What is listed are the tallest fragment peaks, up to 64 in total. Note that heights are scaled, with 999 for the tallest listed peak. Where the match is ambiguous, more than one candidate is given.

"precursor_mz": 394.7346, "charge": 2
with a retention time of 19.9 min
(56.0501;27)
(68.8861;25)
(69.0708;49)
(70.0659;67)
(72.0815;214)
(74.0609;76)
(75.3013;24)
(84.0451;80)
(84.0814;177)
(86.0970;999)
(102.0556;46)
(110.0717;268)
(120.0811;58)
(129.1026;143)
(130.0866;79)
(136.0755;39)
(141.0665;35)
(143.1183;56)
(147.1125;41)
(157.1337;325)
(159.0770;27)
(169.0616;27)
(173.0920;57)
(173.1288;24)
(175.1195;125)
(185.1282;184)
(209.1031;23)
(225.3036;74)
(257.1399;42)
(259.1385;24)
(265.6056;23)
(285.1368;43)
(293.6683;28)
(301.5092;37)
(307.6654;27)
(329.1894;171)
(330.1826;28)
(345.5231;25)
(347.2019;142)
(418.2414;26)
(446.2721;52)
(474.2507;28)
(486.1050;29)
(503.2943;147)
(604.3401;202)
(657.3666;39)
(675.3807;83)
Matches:
#1 IATGVATR (prob. 99%)
Chemical formula: C33H61N11O11; Calculated mass: 787.4552 Da; Precursor error: -0.7 ppm; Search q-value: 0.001; Measured neutral mass: 787.455 Da
Explained peaks:
72.0815	V immonium
74.0609	T immonium
86.0970	L/I immonium
141.0665	internal-TG-H2O
157.1337	a2+
159.0770	internal-TG
173.0920	internal-AT
175.1195	y1+
185.1282	b2+
259.1385	y2-NH3+
293.6683	y6-H2O++
329.1894	y3-H2O+
347.2019	y3+
446.2721	y4+
503.2943	y5+
604.3401	y6+
657.3666	y7-H2O+
675.3807	y7+

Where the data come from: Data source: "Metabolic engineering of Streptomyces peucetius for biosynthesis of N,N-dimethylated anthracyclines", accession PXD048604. The analysed material came from Streptomyces peucetius subsp. caesius. Cleaved with trypsin. Spectra were acquired by HCD fragmentation; the instrument was Q Exactive HF.